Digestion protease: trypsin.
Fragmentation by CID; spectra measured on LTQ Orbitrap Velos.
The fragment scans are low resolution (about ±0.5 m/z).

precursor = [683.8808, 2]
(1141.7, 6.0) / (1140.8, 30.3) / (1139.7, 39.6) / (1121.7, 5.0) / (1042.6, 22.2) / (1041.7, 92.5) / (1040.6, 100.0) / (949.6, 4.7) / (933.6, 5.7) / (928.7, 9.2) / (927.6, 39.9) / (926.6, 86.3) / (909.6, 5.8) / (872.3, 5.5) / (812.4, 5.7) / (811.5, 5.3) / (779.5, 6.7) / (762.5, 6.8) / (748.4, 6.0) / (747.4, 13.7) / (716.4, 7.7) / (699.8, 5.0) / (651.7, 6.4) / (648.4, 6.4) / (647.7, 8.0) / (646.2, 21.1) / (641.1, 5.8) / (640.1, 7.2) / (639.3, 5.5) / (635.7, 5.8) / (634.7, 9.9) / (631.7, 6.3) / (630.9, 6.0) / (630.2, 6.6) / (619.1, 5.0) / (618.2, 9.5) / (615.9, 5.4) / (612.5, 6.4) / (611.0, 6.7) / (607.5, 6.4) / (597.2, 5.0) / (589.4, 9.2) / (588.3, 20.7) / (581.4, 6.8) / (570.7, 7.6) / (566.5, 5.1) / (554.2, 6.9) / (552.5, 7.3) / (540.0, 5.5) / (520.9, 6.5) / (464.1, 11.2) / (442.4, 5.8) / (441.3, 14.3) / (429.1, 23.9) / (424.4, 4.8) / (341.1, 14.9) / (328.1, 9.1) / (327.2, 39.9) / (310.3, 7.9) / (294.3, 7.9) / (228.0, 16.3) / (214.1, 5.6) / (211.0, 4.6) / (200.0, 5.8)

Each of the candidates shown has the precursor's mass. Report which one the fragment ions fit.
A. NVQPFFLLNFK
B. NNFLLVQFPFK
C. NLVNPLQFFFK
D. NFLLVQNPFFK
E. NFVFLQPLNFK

C, peptide NLVNPLQFFFK.

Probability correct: 99%
Annotation:
y2: 294.3
b3-NH3: 310.3
b3: 327.2
y3 or b4: 441.3
y7(2+): 464.1
y8(2+): 520.9
y4: 588.3
y4 M+1: 589.4
y5: 716.4
b7-NH3: 762.5
b7: 779.5
y6-H2O: 811.5
y7: 926.6
y7 M+1: 927.6
y8: 1040.6
y9-H2O: 1121.7
y9: 1139.7
y9 M+1: 1140.8